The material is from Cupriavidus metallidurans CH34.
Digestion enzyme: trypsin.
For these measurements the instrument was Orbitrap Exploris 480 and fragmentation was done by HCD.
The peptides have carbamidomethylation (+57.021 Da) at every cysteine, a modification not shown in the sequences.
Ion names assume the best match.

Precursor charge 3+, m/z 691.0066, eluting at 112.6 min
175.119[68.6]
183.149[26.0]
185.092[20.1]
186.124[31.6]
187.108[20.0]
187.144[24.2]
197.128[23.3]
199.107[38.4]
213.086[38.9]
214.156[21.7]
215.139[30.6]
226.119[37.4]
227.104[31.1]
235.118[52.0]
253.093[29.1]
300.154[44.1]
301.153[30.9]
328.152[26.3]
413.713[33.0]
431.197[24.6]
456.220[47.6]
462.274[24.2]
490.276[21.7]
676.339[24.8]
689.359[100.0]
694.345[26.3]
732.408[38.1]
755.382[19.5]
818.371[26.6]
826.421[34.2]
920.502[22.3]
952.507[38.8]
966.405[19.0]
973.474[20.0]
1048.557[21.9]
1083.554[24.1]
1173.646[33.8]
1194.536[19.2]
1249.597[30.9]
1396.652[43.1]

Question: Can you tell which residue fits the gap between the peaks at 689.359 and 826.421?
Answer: Here the gap is 137.062, a match for histidine (H) with its residue mass of 137.059.

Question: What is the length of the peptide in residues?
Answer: 18 amino acid residues.

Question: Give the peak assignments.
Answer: y1 +R 175.119; y7 689.359; y8 +H 826.421; y8^2 413.713; y9 +F 973.474; y11 +FE 1249.597; y12 +F 1396.652; y13^2 +L 755.382; b2 +PE 227.104; b3 +T 328.152; a2 199.107; a3 300.154

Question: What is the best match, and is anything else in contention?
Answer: PETPHLFFEFHGTEAGVR - confident, 99%

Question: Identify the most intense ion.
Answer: The ion observed at m/z 689.359 is y7. It represents the last 7 residues (GTEAGVR), charge 1+.